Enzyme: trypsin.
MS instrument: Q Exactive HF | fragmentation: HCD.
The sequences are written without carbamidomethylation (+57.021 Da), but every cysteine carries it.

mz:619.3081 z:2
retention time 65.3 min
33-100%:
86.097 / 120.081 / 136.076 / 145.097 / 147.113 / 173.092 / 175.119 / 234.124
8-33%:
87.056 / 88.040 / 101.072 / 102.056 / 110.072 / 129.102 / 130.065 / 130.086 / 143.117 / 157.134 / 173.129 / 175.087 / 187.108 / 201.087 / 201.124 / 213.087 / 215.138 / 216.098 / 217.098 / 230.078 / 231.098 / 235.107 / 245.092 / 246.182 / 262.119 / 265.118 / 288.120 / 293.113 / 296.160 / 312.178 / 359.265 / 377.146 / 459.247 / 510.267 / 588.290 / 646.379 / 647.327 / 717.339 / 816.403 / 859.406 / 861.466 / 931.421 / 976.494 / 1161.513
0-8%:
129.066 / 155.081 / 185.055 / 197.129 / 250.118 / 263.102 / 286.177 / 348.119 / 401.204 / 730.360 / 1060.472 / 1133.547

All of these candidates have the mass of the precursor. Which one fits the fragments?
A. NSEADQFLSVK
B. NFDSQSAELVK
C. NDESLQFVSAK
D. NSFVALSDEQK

It is B, NFDSQSAELVK.

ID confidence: 0.99
Ion assignments: {"234.12": "a2", "120.08": "imm F", "86.10": "imm L/I", "147.11": "y1", "101.07": "imm Q", "976.49": "y9", "88.04": "imm D", "262.12": "b2", "129.10": "y1-H2O", "102.06": "imm E", "861.47": "y8", "646.38": "y6", "130.09": "y1-NH3", "288.12": "internal SAE", "246.18": "y2", "245.09": "b2-NH3", "359.27": "y3", "87.06": "a1", "377.15": "b3", "401.20": "internal SAEL"}